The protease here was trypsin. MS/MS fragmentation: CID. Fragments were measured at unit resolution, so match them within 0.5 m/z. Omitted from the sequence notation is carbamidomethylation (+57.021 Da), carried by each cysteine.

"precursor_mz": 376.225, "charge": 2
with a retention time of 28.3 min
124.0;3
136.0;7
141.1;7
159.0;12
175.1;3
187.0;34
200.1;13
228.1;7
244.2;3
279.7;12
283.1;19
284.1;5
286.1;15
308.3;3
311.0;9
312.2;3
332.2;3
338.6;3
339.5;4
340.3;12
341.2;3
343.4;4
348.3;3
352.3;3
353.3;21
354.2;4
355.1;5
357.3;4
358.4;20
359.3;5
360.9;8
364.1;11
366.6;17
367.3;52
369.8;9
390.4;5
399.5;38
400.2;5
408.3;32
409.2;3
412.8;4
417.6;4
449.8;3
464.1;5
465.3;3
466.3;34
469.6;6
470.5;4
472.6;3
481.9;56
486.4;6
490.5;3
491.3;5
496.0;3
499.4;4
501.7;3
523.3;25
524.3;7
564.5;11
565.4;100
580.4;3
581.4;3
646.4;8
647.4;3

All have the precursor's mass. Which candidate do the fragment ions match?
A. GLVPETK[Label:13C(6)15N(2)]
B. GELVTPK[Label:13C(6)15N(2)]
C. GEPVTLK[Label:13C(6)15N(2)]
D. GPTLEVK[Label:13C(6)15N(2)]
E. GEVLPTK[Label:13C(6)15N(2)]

The answer is E. Matched fragment ions of the b and y series: 4 for A, 5 for B, 4 for C, 1 for D and 8 for E.

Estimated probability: 90%
Labelled peaks: a2 159.0, b2 187.0, b3 286.1, y3 353.3, y3 M+1 354.2, precursor-18^2 367.3, b4 399.5, y4 466.3, y5 565.4